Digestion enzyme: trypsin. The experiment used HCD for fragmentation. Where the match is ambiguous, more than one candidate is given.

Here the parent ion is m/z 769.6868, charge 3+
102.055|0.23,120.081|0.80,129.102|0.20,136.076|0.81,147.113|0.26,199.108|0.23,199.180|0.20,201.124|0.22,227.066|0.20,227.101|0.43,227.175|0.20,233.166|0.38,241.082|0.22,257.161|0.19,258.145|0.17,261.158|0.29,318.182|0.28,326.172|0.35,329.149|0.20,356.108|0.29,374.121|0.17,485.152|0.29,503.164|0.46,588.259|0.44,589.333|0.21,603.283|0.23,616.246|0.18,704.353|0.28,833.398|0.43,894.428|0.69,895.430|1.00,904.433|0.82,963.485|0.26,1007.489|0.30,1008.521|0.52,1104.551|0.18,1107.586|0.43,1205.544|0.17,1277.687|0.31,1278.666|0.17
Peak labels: y1 at 147.113 | y5 at 589.333 | y6 at 704.353 | y7 at 833.398 | y8 at 904.433 | y10 at 1104.551 | b3 at 374.121 | b4 at 503.164 | b5 at 616.246 | y1-H2O at 129.102 | y2-H2O at 257.161 | y2-NH3 at 258.145 | y16-NH3++ at 894.428 | b2-H2O at 227.066 | b3-H2O at 356.108 | b4-H2O at 485.152 | a1 at 102.055 | internal PE-CO at 199.108 | internal SL at 201.124 | internal PE at 227.101 | internal PEV at 326.172 | imm. F at 120.081
Candidates, best first:
- EDEEIPEVFDSLAEDNTVQK	highly likely, 90%
Monoisotopic mass: 2306.0438 Da | Bonds covered: 9 of 19 | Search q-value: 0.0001 | Neutral mass: 2306.039 Da | Order taken from the database: E1-E3, P6-D10, S11-L12, N16-Q19